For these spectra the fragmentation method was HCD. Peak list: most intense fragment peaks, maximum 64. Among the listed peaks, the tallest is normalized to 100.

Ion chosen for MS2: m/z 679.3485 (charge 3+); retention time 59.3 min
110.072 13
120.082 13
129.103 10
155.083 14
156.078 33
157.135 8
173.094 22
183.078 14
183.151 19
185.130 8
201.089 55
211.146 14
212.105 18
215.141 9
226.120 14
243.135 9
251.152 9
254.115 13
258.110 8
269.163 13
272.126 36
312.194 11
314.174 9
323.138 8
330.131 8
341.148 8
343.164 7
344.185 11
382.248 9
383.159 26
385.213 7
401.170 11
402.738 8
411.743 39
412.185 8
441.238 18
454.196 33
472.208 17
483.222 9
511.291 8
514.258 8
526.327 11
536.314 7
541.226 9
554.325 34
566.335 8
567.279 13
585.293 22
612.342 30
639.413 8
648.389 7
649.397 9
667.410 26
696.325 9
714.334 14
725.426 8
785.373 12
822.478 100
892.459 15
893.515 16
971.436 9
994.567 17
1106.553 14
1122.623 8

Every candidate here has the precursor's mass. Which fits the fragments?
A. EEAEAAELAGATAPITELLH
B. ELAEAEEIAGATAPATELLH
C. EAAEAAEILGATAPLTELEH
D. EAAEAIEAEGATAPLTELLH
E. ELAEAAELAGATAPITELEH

Final answer: D, EAAEAIEAEGATAPLTELLH. Matched b and y ions: 13 for A, 8 for B, 6 for C, 19 for D and 6 for E.

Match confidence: near certain
Peak annotations: 156.078 = y1; 269.163 = y2; 382.248 = y3; 511.291 = y4; 612.342 = y5; 725.426 = y6; 822.478 = y7; 411.743 = y7++; 893.515 = y8; 994.567 = y9; 1122.623 = y11; 201.089 = b2; 272.126 = b3; 401.170 = b4; 472.208 = b5; 585.293 = b6; 714.334 = b7; 785.373 = b8; 971.436 = b10; 251.152 = y2-H2O; 402.738 = y7-H2O++; 183.078 = b2-H2O; 254.115 = b3-H2O; 383.159 = b4-H2O; 454.196 = b5-H2O; 567.279 = b6-H2O; 696.325 = b7-H2O; 173.094 = a2; 157.135 = internal AI-CO; 183.151 = internal PL-CO; 185.130 = internal AI; 211.146 = internal PL; 215.141 = internal LT; 243.135 = internal IE; 258.110 = internal AEG; 312.194 = internal PLT; 314.174 = internal EAI; 330.131 = internal EAE; 343.164 = internal AAEA; 344.185 = internal LTE; 385.213 = internal AEAI; 441.238 = internal PLTE; 554.325 = internal PLTEL; 667.410 = internal PLTELL; 110.072 = imm(H)